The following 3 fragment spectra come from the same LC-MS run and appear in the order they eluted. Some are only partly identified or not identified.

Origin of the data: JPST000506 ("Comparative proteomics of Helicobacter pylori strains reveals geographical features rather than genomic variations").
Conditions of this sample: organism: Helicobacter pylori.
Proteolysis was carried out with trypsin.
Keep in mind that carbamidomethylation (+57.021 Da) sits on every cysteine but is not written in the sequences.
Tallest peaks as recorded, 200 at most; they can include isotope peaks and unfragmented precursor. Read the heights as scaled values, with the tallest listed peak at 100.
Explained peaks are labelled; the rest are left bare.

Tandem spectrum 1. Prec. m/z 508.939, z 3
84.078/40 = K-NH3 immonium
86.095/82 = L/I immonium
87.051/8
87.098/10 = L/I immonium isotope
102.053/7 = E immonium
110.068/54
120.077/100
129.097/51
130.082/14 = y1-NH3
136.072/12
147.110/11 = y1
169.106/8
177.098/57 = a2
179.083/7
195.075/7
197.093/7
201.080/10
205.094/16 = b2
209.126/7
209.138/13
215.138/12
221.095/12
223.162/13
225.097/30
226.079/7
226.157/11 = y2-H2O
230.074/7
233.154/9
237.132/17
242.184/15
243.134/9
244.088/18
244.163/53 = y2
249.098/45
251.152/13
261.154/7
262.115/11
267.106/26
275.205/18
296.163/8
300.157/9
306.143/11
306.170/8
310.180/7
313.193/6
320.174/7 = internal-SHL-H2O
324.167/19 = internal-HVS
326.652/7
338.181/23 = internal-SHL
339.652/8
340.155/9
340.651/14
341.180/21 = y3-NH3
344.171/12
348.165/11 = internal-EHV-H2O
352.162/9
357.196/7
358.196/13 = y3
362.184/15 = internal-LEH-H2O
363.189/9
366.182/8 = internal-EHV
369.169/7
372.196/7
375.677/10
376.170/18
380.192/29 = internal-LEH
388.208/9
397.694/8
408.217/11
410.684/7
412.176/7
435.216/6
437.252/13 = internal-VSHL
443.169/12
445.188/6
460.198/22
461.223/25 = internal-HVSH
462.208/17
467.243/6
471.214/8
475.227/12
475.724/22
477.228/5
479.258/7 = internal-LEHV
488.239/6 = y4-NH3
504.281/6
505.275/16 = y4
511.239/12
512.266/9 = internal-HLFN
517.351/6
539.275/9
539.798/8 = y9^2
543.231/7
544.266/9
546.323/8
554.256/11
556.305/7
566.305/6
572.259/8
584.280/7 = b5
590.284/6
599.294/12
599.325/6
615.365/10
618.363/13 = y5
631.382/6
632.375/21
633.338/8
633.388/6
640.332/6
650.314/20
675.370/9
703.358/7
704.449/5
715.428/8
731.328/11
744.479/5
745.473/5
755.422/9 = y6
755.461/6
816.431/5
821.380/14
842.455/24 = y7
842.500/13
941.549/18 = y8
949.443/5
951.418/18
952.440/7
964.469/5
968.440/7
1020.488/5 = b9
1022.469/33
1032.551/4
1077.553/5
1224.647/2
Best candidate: GFLEHVSHLFNPK
Posterior probability: 0.99
Calculated monoisotopic mass: 1523.7885 Da
Organism: Helicobacter pylori
Neutral mass: 1523.795 Da

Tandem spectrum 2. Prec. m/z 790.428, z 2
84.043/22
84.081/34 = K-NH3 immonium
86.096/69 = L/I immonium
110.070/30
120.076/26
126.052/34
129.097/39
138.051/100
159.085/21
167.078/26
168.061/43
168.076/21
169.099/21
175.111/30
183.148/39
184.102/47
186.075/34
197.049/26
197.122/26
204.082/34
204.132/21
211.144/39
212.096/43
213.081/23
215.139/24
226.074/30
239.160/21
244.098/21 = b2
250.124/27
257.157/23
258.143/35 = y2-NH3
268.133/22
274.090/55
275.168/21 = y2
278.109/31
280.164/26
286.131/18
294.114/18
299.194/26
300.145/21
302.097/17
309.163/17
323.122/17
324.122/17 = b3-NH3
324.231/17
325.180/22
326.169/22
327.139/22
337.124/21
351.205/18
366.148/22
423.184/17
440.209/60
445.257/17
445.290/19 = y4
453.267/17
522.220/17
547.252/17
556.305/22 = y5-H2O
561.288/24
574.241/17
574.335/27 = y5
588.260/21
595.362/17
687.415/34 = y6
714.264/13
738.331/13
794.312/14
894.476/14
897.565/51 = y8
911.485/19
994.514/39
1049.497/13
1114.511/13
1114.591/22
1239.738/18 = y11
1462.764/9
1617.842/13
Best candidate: ENPNLDPILEGIQK
Posterior probability: 0.50
Other contenders: ENPNLDPILEGLQK (0.50)
The sequence fits with Ile and with Leu.
Neutral mass: 1578.841 Da

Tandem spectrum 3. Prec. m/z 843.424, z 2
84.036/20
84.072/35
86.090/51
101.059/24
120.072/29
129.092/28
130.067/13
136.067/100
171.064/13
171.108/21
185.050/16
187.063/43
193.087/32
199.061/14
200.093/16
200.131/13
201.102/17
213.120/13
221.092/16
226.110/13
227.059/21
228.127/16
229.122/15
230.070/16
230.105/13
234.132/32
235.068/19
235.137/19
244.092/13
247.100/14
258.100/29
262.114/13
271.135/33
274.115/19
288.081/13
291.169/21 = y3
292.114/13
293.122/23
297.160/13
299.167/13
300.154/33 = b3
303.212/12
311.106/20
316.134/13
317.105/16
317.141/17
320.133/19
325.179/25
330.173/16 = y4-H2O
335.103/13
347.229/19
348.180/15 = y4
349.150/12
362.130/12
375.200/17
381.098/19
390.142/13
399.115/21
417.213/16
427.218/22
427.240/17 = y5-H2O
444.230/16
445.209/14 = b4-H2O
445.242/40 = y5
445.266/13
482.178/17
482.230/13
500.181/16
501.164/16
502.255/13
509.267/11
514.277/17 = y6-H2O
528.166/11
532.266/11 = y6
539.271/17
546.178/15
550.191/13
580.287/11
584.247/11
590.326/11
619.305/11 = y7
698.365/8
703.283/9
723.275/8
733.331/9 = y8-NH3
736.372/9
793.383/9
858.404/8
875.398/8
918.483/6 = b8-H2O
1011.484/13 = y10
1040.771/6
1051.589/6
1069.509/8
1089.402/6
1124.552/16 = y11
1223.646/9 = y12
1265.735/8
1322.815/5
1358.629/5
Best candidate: EGLYVLNFMSSPGSGK
Posterior probability: 0.90
Calculated monoisotopic mass: 1684.8131 Da
Organism: Helicobacter pylori
Neutral mass: 1684.833 Da